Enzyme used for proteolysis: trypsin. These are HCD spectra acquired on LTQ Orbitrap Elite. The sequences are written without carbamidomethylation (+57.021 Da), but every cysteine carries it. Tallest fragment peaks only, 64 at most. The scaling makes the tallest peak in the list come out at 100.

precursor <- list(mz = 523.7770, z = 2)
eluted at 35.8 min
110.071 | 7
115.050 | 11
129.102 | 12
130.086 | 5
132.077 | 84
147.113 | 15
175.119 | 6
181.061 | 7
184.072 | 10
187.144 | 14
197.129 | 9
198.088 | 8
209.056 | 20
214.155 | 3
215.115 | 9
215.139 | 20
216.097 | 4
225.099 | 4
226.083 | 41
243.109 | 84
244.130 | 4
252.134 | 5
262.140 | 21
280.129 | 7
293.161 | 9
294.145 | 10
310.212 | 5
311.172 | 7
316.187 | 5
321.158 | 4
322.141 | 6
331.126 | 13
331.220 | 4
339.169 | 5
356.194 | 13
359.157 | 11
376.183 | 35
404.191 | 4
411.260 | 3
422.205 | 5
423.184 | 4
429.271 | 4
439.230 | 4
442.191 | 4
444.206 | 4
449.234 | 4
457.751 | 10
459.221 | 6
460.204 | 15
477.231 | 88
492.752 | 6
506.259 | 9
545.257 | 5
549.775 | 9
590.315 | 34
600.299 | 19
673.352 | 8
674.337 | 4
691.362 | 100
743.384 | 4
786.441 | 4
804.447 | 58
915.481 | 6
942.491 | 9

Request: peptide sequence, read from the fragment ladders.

Precursor (2+) at m/z 523.7770: neutral mass 1045.539 Da.

Take water plus a proton (19.018) as the start and read the y series from the C-terminus:
y1 147.113: +128.095 = K
y2 262.140: +115.027 = D
y3 376.183: +114.043 = N
y4 477.231: +101.048 = T
y5 590.315: +113.084 = L/I
y6 691.362: +101.047 = T
y7 804.447: +113.085 = L/I
Last y -> MH+ (whole peptide): 242.10 = a gap, perhaps N + Q

With a proton (1.007) as the starting point, the b ladder from the N-terminus reads:
b2 243.109: +242.102 = a gap, perhaps N + Q
b3 356.194: +113.085 = L/I

So far the sequence reads [gap 242.102]LTLTNDK, with masses in place of the unread parts. Each L may be isoleucine.

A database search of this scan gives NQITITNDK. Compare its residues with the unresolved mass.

242.102 = NQ (calculated 242.102)
The whole peptide comes to 1045.540 Da, against 1045.539 measured.

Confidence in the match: 99%
Peak assignments: y1 147.113 | y2 262.140 | y3 376.183 | y4 477.231 | y5 590.315 | y6 691.362 | y7 804.447 | b2 243.109 | b3 356.194 | y1-H2O 129.102 | y1-NH3 130.086 | y2-H2O 244.130 | y3-NH3 359.157 | y4-H2O 459.221 | y4-NH3 460.204 | y6-H2O 673.352 | y6-NH3 674.337 | y7-H2O 786.441 | y8-NH3 915.481 | y8-H2O^2 457.751 | b2-H2O 225.099 | b2-NH3 226.083 | b3-NH3 339.169 | b4-H2O 439.230 | a2 215.115 | int IT-CO 187.144 | int IT-H2O 197.129 | int TN-H2O 198.088 | int IT 215.139 | int TN 216.097 | int TIT 316.187 | int TND 331.126 | int ITIT 429.271 | int ITND 444.206